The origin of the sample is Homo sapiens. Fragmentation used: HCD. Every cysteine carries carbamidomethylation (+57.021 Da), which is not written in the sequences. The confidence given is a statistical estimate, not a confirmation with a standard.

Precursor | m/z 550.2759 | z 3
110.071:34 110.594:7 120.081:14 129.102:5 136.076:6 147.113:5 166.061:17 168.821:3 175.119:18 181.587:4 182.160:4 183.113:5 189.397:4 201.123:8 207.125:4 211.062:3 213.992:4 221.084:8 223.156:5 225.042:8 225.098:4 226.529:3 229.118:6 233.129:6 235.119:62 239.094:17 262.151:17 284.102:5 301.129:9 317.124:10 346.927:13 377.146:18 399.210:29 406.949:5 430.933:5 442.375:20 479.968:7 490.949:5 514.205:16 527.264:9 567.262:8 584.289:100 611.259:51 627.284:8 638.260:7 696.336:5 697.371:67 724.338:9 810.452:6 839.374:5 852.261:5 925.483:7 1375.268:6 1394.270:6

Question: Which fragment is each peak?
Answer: 175.119: y1, 262.151: y2, 399.210: y3, 527.264: y4, 584.289: y5, 697.371: y6, 810.452: y7, 925.483: y8, 229.118: b2, 724.338: b6, 839.374: b7, 567.262: y5-NH3, 201.123: a2, 207.125: internal PH-CO, 225.098: internal HS, 235.119: internal PH, 377.146: internal FND, 514.205: internal HFND, 611.259: internal PHFND, 110.071: imm H, 120.081: imm F

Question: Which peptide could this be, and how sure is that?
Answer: LDPHFNDILGQHSR
Estimated confidence: confident, 99%

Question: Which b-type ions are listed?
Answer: b2, b6 and b7.

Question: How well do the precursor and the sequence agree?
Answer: With a calculated m/z of 550.2779, the error comes to -3.6 ppm.

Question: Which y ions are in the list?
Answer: y1, y2, y3, y4, y5, y6, y7 and y8.

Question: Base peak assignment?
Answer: The ion y5 gives the peak at m/z 584.289; it corresponds to the last 5 residues (GQHSR), charge 1+.